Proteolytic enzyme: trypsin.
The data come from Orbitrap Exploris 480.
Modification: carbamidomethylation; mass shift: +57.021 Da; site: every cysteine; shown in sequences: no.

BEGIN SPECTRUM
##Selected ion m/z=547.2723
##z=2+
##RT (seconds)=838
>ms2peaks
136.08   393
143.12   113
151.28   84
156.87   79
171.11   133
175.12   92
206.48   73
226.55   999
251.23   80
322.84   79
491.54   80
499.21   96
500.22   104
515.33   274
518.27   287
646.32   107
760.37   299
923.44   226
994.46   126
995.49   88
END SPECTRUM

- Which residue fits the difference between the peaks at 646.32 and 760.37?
  The residue matching the gap of 114.05 is asparagine (N), residue mass 114.04.

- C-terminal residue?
  Arginine (R)

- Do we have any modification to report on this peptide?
  No, nothing to report.

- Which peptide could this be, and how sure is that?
    VAYNQGNTAR	0.99

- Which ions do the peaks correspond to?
  136.08: Y immonium, 760.37: y7, 518.27: y5, 923.44: y8, 171.11: b2, 994.46: y9, 143.12: a2, 646.32: y6, 175.12: y1

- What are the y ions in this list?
  y1, y5, y6, y7, y8 and y9.

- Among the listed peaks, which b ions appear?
  b2.

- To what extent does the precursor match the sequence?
  The calculated m/z equals 547.2729; accordingly, the error equals -1.1 ppm.